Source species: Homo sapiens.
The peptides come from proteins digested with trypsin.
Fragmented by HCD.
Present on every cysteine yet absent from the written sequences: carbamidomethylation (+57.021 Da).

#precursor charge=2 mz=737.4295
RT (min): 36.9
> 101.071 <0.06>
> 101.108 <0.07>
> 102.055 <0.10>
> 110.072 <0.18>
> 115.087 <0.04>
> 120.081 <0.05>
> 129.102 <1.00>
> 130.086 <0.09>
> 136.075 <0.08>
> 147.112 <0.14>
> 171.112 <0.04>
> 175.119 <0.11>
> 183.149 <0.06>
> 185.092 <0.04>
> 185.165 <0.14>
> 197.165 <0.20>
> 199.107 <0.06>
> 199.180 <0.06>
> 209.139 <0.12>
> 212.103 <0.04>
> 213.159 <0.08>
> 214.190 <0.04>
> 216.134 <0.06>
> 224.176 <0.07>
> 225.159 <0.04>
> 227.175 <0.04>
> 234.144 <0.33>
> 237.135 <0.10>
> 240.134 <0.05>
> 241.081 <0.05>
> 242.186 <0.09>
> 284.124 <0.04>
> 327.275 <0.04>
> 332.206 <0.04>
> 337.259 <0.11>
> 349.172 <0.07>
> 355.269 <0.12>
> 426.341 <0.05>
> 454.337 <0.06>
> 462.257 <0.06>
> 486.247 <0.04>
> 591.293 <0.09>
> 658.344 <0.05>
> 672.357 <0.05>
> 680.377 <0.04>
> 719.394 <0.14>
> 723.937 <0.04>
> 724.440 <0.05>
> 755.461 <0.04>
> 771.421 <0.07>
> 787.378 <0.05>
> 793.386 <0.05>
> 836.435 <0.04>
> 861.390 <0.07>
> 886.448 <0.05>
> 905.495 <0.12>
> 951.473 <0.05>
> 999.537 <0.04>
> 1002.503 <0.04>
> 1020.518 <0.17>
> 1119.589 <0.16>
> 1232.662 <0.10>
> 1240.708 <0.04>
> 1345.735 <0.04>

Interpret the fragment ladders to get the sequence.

The precursor ion (m/z 737.4295, charge 2+) has a neutral mass of 1472.844 Da.

Series: y; read from: C-terminus; start: water plus a proton (19.018):
y1 147.112: +128.094 = K
y2 234.144: +87.032 = S
y3 349.172: +115.028 = D
y4 462.257: +113.085 = L/I
y5 591.293: +129.036 = E
y6 719.394: +128.101 = K
y8 905.495: +186.101 = possibly S + V (order not shown)
y9 1020.518: +115.023 = D
y10 1119.589: +99.071 = V
y11 1232.662: +113.073 = L/I
y12 1345.735: +113.073 = L/I
What is left from the last y ion to MH+: 128.12 = K

b ladder, read from the N-terminal end, beginning with a proton (1.007):
b2 242.186: +241.179 = possibly K + L/I (order not shown)
b3 355.269: +113.083 = L/I
b4 454.337: +99.068 = V
b? 755.461: +301.124 = possibly D + W (order not shown)
b? 1240.708: +485.247 = an unresolved gap
From the end of the b ladder to the whole peptide (MH+, less water): 215.13 = possibly K + S (order not shown)

So far the sequence reads KLLVD<186.101>KELDSK, with masses in place of the unread parts. L is written for L/I.

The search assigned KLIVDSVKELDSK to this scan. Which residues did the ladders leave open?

186.101 Da is SV, whose residues add up to 186.100.
Total: 1472.845 Da calculated, 1472.844 Da from the precursor.

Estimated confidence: 0.99
Peak labels: 101.108 (a(1)); 102.055 (immonium E); 129.102 (y(1)-H2O); 130.086 (y(1)-NH3); 147.112 (y(1)); 214.190 (a(2)); 216.134 (y(2)-H2O); 224.176 (b(2)-H2O); 225.159 (b(2)-NH3); 234.144 (y(2)); 242.186 (b(2)); 327.275 (a(3)); 337.259 (b(3)-H2O); 349.172 (y(3)); 355.269 (b(3)); 426.341 (a(4)); 454.337 (b(4)); 462.257 (y(4)); 591.293 (y(5)); 719.394 (y(6)); 755.461 (b(7)); 905.495 (y(8)); 1002.503 (y(9)-H2O); 1020.518 (y(9)); 1119.589 (y(10)); 1232.662 (y(11)); 1240.708 (b(11)); 1345.735 (y(12))